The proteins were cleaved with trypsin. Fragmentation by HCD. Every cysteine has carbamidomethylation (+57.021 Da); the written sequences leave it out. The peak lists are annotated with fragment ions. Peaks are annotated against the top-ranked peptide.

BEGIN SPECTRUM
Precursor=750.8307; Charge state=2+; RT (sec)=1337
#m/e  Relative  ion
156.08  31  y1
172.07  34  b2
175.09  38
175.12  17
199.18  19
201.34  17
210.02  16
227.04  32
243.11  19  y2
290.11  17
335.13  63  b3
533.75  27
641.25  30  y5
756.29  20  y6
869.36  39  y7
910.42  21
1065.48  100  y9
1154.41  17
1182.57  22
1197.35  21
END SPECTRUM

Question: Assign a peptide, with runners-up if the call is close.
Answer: NGYTPVLDCHTSH
Certainty: 99%

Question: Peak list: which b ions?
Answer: b2 and b3.

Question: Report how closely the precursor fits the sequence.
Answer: The expected m/z is 750.8304, making the error +0.3 ppm.

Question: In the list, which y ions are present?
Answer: y1, y2, y5, y6, y7 and y9.